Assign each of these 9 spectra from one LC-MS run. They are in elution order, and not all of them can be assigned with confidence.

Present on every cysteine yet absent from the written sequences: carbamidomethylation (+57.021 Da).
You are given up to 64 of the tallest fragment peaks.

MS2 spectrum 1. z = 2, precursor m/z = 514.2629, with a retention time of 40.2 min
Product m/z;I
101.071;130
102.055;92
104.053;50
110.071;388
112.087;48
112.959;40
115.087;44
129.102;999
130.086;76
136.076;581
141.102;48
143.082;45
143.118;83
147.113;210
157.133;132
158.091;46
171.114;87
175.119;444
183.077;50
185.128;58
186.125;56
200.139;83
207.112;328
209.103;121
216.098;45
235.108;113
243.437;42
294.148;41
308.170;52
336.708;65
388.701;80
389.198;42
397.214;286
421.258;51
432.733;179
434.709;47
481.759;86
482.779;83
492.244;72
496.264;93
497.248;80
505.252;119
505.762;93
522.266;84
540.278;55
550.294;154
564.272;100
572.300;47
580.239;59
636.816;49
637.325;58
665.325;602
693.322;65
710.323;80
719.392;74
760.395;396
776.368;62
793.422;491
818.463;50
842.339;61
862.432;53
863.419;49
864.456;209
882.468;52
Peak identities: y(1) = 175.119; y(3) = 421.258; y(4) = 550.294; y(5) = 665.325; y(6) = 793.422; y(6)++ = 397.214; y(7) = 864.456; y(7)++ = 432.733; b(2) = 235.108; y(1)-NH3 = 158.091; y(6)-NH3++ = 388.701; a(2) = 207.112; int AK = 200.139; E immonium = 102.055; R-NH3 immonium = 112.087; Y immonium = 136.076
Interpretation: YAKDEFVR, very strong
Theoretical neutral mass: 1026.5134 Da
Precursor mass error: -2.1 ppm

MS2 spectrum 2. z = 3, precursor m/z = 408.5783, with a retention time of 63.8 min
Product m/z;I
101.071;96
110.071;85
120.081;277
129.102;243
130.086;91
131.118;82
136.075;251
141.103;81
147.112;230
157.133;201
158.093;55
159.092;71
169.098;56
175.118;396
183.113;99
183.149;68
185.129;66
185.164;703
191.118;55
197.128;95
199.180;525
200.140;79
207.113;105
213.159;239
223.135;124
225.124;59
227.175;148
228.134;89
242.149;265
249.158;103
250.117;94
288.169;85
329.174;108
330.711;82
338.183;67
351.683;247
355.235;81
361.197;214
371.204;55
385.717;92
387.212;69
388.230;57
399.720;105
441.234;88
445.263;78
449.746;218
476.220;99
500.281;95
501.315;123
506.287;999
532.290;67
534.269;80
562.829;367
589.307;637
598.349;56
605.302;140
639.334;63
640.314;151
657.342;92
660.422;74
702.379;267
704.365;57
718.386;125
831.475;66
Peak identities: y(1) = 175.118; y(3) = 445.263; y(3)++ = 223.135; y(5) = 657.342; y(5)++ = 329.174; y(6)++ = 385.717; y(7)++ = 449.746; y(8)++ = 506.287; y(9)++ = 562.829; b(2) = 213.159; y(1)-NH3 = 158.093; y(5)-H2O = 639.334; y(5)-NH3 = 640.314; y(7)-NH3++ = 441.234; a(2) = 185.164; int LLQ = 355.235; Q immonium = 101.071
Interpretation: VLLQLPDNRR, very strong
Theoretical neutral mass: 1222.7146 Da
Precursor mass error: -1.3 ppm

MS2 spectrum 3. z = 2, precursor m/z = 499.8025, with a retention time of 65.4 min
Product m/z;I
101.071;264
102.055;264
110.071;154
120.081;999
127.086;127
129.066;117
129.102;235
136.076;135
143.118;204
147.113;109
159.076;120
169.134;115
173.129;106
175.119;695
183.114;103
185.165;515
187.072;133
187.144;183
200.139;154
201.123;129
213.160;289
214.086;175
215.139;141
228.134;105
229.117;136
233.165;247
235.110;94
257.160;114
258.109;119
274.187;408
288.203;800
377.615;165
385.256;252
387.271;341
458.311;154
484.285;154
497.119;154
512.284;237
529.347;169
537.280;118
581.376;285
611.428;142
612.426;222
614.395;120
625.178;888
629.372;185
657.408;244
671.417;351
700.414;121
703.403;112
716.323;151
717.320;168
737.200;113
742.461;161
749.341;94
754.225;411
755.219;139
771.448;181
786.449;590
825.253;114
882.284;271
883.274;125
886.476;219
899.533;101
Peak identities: y(1) = 175.119; y(2) = 288.203; y(4) = 458.311; y(5) = 529.347; y(6) = 657.408; y(7) = 786.449; y(8) = 899.533; b(2) = 213.160; a(2) = 185.165; Q immonium = 101.071; E immonium = 102.055
Interpretation: VLEQAGLIR, very strong
Theoretical neutral mass: 997.5920 Da
Precursor mass error: -1.6 ppm
Looks chimeric with: IDAAGNLIGR [z=2] - b(2) = 229.117; y(6) = 629.372; y(7) = 700.414; y(8) = 771.448; y(9) = 886.476

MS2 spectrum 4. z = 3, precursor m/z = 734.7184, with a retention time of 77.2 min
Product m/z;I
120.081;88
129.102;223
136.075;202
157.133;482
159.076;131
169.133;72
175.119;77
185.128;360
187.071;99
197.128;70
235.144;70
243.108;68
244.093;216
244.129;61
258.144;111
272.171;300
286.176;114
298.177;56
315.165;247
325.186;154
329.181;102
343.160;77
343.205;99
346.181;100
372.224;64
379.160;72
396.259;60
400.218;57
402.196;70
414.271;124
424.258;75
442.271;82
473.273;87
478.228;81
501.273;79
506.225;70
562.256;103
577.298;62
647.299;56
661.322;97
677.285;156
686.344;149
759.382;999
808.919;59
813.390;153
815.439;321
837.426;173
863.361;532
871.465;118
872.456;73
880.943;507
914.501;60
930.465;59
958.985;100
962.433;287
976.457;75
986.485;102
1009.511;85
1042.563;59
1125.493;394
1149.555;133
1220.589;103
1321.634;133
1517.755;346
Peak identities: y(1) = 175.119; y(2) = 272.171; y(5)++ = 315.165; y(6) = 686.344; y(8) = 871.465; y(9) = 986.485; y(10) = 1149.555; y(11) = 1220.589; y(12) = 1321.634; y(12)++ = 661.322; y(14) = 1517.755; y(14)++ = 759.382; y(15)++ = 808.919; y(16)++ = 837.426; y(17)++ = 880.943; y(19)++ = 958.985; y(20)++ = 1009.511; b(2) = 185.128; b(3) = 286.176; b(5) = 442.271; b(4)-H2O = 325.186; b(5)-H2O = 424.258; a(2) = 157.133; a(5) = 414.271; int TG = 159.076; int VP-CO = 169.133; int VP = 197.128; int GVS = 244.129; int TGV = 258.144; int PVT = 298.177; int PVTAYD = 647.299; Y immonium = 136.075
Interpretation: ALTGVSGVPVTAYDGKGEVEPR, very strong
Theoretical neutral mass: 2201.1328 Da
Precursor mass error: +0.3 ppm
Looks chimeric with: GEGVYVWDTDGNR [z=2] - b(2) = 187.071; b(3) = 244.093; b(4) = 343.160; y(3) = 346.181; b(5) = 506.225; y(5) = 562.256; y(6) = 677.285; y(7) = 863.361; y(8) = 962.433; y(9) = 1125.493

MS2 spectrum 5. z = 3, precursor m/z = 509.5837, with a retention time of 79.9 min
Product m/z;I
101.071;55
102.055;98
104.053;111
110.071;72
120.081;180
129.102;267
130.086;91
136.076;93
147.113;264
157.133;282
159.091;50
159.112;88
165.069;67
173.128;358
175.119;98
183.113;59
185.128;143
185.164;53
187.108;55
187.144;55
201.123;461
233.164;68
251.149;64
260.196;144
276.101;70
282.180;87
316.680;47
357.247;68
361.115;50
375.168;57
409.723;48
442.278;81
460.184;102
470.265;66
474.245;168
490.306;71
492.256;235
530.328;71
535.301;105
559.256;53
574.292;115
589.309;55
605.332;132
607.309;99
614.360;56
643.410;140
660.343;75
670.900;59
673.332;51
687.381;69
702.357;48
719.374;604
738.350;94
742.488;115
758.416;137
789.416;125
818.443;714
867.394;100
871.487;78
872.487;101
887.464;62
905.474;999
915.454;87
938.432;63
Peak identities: y(1) = 147.113; y(2) = 260.196; y(5) = 607.309; y(6) = 738.350; y(7) = 867.394; y(8) = 938.432; b(2) = 251.149; b(5) = 492.256; b(6) = 589.309; b(7) = 660.343; y(1)-H2O = 129.102; y(1)-NH3 = 130.086; b(5)-H2O = 474.245; E immonium = 102.055; M immonium = 104.053; H immonium = 110.071
Interpretation: HIGPSPAEMTDMLK, very strong
Theoretical neutral mass: 1525.7269 Da
Precursor mass error: +1.6 ppm
Looks chimeric with: LSVNDMVIK [z=2] - b(2) = 201.123; y(4) = 490.306; y(5) = 605.332; y(6) = 719.374; y(7) = 818.443; y(8) = 905.474

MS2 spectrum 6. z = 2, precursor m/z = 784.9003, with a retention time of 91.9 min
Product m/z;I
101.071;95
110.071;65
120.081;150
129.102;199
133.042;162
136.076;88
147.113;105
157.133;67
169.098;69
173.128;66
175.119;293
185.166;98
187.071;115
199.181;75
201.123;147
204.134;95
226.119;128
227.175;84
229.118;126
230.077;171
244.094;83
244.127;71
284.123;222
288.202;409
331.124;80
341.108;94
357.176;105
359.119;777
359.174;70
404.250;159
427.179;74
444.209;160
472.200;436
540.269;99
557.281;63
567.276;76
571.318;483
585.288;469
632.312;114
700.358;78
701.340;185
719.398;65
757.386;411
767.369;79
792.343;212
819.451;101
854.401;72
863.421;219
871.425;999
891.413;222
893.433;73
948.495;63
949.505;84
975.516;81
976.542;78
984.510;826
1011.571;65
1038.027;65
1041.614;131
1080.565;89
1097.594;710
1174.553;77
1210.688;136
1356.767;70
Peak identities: y(1) = 175.119; y(2) = 288.202; y(5) = 571.318; y(6) = 700.358; y(7) = 757.386; y(8) = 871.425; y(9) = 984.510; y(10) = 1097.594; y(11) = 1210.688; b(3) = 230.077; b(4) = 359.119; b(5) = 472.200; b(6) = 585.288; y(8)-NH3 = 854.401; y(10)-NH3 = 1080.565; b(4)-H2O = 341.108; b(6)-H2O = 567.276; a(4) = 331.124; a(5) = 444.209; int PA = 169.098; int GE = 187.071; int IL-CO = 199.181; int DI-CO = 201.123; int IL = 227.175; int DI = 229.118; int GGE = 244.094; int GEP = 284.123; int GGEI = 357.176
Interpretation: DGGEILINGEPADIR, very strong
Theoretical neutral mass: 1567.7842 Da
Precursor mass error: +1.2 ppm

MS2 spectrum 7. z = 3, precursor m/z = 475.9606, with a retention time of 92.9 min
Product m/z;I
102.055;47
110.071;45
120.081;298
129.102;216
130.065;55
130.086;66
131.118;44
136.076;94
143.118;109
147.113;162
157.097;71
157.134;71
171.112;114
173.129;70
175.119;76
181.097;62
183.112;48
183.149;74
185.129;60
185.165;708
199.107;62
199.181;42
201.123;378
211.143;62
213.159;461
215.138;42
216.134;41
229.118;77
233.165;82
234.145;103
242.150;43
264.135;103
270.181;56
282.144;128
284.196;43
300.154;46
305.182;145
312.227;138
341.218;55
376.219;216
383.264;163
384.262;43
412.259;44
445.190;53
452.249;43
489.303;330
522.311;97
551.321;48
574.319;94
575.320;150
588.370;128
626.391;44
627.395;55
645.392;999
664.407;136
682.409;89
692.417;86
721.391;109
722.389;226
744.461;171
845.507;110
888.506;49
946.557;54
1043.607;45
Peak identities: y(1) = 147.113; y(2) = 234.145; y(3) = 305.182; y(4) = 376.219; y(5) = 489.303; y(6) = 588.370; y(7) = 645.392; y(8) = 744.461; y(9) = 845.507; y(10) = 946.557; y(11) = 1043.607; y(11)++ = 522.311; b(2) = 213.159; b(3) = 312.227; b(4) = 383.264; b(7) = 682.409; y(1)-H2O = 129.102; y(1)-NH3 = 130.086; y(2)-H2O = 216.134; b(7)-H2O = 664.407; a(2) = 185.165; int VA-CO = 143.118; int VG = 157.097; int LA-CO = 157.134; int VA = 171.112; int TV-CO = 173.129; int PT-H2O = 181.097; int TV-H2O = 183.112; int LA = 185.129; int PT = 199.107; int TV = 201.123; int GVL = 270.181; int PTT-H2O = 282.144; int IVA = 284.196; int PTT = 300.154; int GVLA = 341.218
Interpretation: VIVAPTTVGVLAASK, very strong
Theoretical neutral mass: 1424.8603 Da
Precursor mass error: -0.2 ppm

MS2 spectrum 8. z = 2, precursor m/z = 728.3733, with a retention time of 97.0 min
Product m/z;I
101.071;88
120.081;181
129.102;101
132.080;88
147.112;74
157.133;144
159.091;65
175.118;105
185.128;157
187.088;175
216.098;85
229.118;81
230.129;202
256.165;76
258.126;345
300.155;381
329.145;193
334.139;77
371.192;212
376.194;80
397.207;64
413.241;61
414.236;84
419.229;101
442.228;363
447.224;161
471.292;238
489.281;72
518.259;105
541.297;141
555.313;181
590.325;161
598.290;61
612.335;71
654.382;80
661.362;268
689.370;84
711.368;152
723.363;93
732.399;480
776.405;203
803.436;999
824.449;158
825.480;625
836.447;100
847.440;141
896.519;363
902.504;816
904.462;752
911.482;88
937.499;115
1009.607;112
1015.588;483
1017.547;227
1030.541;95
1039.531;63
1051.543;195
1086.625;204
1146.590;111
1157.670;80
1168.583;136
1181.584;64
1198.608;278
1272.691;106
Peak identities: y(1) = 147.112; y(6) = 723.363; y(7) = 836.447; y(8) = 937.499; y(9) = 1051.543; y(10) = 1198.608; b(2) = 258.126; y(1)-H2O = 129.102; y(10)-NH3 = 1181.584; a(2) = 230.129; F immonium = 120.081; W immonium = 159.091
Interpretation: AWFNTLNEAYVK, moderate; or AWFNTINEAYVK, very weak
Leucine and isoleucine cannot be told apart here.
Looks chimeric with: IADAALVAAATLSNR [z=2] - y(1) = 175.118; b(2) = 185.128; b(3) = 300.155; b(4) = 371.192; y(3) = 376.194; b(5) = 442.228; y(4) = 489.281; b(6) = 555.313; y(5) = 590.325; b(7) = 654.382; y(6) = 661.362; y(7) = 732.399; y(8) = 803.436; y(9) = 902.504; y(10) = 1015.588; y(11) = 1086.625; y(13) = 1272.691

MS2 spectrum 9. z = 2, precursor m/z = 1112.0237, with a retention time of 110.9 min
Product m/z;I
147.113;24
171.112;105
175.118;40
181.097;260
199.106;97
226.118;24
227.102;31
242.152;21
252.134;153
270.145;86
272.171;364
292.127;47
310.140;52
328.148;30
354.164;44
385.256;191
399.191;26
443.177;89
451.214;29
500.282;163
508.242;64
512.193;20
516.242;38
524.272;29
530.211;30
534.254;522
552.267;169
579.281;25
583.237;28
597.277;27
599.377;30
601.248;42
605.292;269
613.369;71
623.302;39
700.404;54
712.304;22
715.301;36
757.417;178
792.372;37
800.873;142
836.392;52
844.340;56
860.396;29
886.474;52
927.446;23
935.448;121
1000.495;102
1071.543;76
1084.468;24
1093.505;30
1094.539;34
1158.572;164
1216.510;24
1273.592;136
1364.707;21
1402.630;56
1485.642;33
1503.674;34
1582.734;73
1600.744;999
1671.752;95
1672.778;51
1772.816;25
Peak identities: y(1) = 175.118; y(2) = 272.171; y(3) = 385.256; y(4) = 500.282; y(5) = 613.369; y(6) = 700.404; y(7) = 757.417; y(8) = 886.474; y(9) = 1000.495; y(10) = 1071.543; y(11) = 1158.572; y(12) = 1273.592; y(13) = 1402.630; y(14) = 1503.674; y(15) = 1600.744; y(15)++ = 800.873; y(16) = 1671.752; y(16)++ = 836.392; y(17) = 1772.816; y(18)++ = 935.448; b(3) = 354.164; b(4) = 451.214; b(5) = 552.267; b(6) = 623.302; y(15)-H2O = 1582.734; y(15)-NH3++ = 792.372; b(5)-H2O = 534.254; b(6)-H2O = 605.292; a(5) = 524.272; int PT-CO = 171.112; int PT-H2O = 181.097; int PT = 199.106; int EP = 227.102; int PTA-H2O = 252.134; int PTA = 270.145; int EPT-H2O = 310.140; int EPT = 328.148; int PTED = 443.177; int PTEDS = 530.211; int PTEDSA = 601.248
Interpretation: [Gln->pyro-Glu]-QIEPTAPTEDSANEGSIDLPR, very strong
Theoretical neutral mass: 2222.0339 Da
Precursor mass error: -0.5 ppm

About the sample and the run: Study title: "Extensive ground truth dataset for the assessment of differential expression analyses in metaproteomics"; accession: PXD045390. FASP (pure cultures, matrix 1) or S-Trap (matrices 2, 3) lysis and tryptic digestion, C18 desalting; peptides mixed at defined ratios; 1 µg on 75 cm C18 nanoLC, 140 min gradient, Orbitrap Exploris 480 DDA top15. The peptides result from digestion with trypsin. The fragmentation method was HCD, and the measurements were made on Orbitrap Exploris 480.